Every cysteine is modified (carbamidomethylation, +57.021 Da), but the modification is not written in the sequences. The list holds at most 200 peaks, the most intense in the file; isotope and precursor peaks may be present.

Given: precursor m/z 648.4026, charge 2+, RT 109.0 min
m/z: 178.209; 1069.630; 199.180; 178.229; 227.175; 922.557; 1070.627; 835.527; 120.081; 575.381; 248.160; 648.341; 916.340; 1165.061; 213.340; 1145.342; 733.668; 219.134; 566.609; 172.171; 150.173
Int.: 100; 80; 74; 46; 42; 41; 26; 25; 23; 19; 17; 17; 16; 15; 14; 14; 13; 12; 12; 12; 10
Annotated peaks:
m/z 1069.63: y9
m/z 199.18: a2
m/z 227.18: b2
m/z 922.56: y8
m/z 1070.63: y9 isotope
m/z 835.53: y7
m/z 120.08: immonium F
m/z 575.38: y5
m/z 248.16: y2
Ranking:
  LLFSFLTLITK (confidence 0.99)
Calculated mass: 1294.7901 Da
Error: +0.5 ppm
Cleavages seen: 5 of 10
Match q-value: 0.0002
From protein: Small subunit processome component 20 homolog (UTP20, O75691)
Protein positions: 2434-2444
Species: Homo sapiens
Measured neutral mass: 1294.791 Da
Order not fixed by the main ion series: F5-L6, T7-I9, T10-K11

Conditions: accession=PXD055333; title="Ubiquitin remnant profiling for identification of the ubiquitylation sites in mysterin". The sample derives from Homo sapiens. Conditions of this sample: strain: HEK293T; material: cells; genotype: mysterin RING finger and RZ finger mutant (H4014N/H4509A) overexpression; extract: K-ε-GG ubiquitin remnant peptide enrichment. Enzyme: trypsin. Spectra from Orbitrap Fusion Lumos, fragmentation method HCD.